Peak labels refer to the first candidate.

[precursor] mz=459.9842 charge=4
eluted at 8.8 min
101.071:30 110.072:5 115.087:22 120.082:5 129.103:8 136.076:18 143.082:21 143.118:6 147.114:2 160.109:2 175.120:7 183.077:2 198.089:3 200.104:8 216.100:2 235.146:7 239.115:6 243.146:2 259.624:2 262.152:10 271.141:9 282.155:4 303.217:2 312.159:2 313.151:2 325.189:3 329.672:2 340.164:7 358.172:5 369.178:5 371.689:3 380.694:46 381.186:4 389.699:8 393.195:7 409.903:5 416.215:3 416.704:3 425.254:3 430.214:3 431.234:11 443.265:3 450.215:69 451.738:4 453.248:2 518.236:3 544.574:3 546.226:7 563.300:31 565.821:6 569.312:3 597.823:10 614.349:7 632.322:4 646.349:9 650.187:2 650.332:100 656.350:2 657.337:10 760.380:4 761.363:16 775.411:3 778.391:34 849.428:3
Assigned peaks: imm H (110.07), imm Y (136.08), y1 (175.12), b2 (239.12), y2 (303.22), y11^3+ (431.23), y10-CH4SO^2+ (565.82), y9^2+ (569.31), y10^2+ (597.82), y11-CH4SO^2+ (614.35), y11^2+ (646.35), y6-CH4SO (775.41)
Assignment: THSGYPGGLKEM[Oxidation]PYKR [tentative, 40%]
Observed mass: 1835.908 Da

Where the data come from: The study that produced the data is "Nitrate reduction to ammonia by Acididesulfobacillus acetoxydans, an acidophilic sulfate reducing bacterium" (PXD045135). This sample is of Acididesulfobacillus acetoxydans origin. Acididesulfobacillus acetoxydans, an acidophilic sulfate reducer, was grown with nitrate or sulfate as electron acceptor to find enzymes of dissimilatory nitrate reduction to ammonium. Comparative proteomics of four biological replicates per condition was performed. The sample: strain: DSM 29876; material: cells; medium: anoxic basal medium with glycerol and yeast extract; time: mid-exponential phase; treatment: nitrate as electron acceptor (20 mM nitrate). Proteolysis: trypsin. Data were collected with HCD fragmentation on Orbitrap Exploris 480.